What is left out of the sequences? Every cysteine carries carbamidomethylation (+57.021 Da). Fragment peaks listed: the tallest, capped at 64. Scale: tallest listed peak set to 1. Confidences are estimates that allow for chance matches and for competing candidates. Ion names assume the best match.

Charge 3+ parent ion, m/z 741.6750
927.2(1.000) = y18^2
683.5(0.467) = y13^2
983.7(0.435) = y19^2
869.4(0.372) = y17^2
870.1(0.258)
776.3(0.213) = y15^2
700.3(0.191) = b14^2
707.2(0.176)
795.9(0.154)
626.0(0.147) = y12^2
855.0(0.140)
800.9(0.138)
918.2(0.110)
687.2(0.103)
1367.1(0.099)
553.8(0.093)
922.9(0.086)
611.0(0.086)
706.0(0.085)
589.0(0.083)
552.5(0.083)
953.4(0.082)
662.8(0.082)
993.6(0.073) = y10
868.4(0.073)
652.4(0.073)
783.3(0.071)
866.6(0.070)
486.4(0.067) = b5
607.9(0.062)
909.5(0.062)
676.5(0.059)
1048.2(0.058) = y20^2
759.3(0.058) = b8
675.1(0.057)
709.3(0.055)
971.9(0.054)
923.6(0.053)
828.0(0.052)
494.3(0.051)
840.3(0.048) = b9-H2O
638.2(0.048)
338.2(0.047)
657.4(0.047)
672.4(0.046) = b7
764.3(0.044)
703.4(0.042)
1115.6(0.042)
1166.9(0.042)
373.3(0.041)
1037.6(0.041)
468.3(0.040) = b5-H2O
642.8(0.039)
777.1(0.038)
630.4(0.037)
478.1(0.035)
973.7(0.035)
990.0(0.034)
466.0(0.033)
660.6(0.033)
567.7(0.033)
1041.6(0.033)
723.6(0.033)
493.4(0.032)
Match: AGELDGESVDEQAPSSSSSSKR - very likely
Formula: C87H143N27O41
Calculated monoisotopic mass: 2221.9935 Da
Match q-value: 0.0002
From protein: CDC42 effector protein 4 (CDC42EP4, A0A3Q1LHS7)
Location: 57-78
Taxon: Bos taurus
Neutral mass: 2222.003 Da
Residues whose order the peaks leave open: A1-G2, G6-E7, E11-Q12, A13-P14, S15-R22

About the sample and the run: This sample is of Bos taurus origin. The sample: material: brain cortex; health: healthy; treatment: aged (16-24 years). Digestion: trypsin. Setup: LTQ Orbitrap, CID. Fragment m/z values are accurate only to about 0.5.